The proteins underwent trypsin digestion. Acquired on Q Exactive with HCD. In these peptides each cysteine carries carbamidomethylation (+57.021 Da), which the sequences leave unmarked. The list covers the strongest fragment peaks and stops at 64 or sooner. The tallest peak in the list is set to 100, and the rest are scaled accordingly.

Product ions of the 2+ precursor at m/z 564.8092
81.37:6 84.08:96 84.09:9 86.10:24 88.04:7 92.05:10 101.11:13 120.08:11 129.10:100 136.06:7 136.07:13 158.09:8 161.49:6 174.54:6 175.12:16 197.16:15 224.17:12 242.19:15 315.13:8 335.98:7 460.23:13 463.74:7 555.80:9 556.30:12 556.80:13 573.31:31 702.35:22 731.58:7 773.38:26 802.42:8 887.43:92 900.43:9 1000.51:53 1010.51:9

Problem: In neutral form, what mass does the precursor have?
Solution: M = (m/z − 1.00728) × 2 = 1127.604 Da.

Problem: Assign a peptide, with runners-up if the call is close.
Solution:
  KLNAEINNGR (0.99)

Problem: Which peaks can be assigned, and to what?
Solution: 175.12 -> y1; 460.23 -> y4; 573.31 -> y5; 702.35 -> y6; 773.38 -> y7; 887.43 -> y8; 1000.51 -> y9; 242.19 -> b2; 158.09 -> y1-NH3; 224.17 -> b2-H2O; 101.11 -> a1; 555.80 -> precursor-H2O++; 556.30 -> precursor-NH3++; 315.13 -> internal NAE; 84.08 -> immonium K-NH3; 86.10 -> immonium L/I; 556.80 -> precursor-NH3++ isotope

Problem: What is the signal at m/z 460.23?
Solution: At m/z 460.23: y4, corresponding to the last 4 residues (NNGR), charge 1+.

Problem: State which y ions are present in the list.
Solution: y1, y4, y5, y6, y7, y8 and y9.

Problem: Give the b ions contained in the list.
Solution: b2.